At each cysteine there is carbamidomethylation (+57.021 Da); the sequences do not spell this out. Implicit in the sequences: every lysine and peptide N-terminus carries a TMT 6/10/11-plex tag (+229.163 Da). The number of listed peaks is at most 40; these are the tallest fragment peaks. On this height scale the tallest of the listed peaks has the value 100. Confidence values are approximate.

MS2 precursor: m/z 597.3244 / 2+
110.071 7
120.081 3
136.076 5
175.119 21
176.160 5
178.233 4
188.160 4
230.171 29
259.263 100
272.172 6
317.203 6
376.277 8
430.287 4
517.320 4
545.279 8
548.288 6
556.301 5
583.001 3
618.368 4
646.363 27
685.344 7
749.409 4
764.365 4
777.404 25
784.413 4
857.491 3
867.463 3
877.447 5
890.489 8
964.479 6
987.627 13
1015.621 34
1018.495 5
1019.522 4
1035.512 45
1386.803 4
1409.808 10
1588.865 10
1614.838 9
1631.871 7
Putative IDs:
  SISEMLER: 99%
Modified residues: only the fixed ones
Calculated monoisotopic mass: 1192.6325 Da
Bond coverage: 7 of 7
Source protein: Stage V sporulation protein T (spoVT, P37554)
Organism: Bacillus subtilis
Observed mass: 1192.634 Da
Residues the ladder does not order: none
Peak labels: 175.119 (y1); 230.171 (tag ion); 317.203 (b1); 430.287 (b2); 517.320 (b3); 548.288 (y4); 618.368 (a4); 646.363 (b4); 749.409 (a5); 764.365 (y6); 777.404 (b5); 877.447 (y7); 890.489 (b6); 1019.522 (b7)

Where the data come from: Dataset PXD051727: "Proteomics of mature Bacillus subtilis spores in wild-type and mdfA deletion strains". The biological source of the sample is Bacillus subtilis PY79. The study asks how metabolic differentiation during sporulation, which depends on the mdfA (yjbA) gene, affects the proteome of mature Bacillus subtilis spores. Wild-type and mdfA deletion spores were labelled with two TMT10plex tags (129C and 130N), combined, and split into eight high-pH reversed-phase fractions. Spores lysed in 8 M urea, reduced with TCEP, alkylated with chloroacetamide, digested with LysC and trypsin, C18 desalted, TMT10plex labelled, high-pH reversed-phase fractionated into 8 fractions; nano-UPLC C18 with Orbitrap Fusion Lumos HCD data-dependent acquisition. Recorded for this sample: strain: PY79; material: mature spores; extract: high pH reversed-phase peptide fraction; fraction: 3. enzyme=trypsin.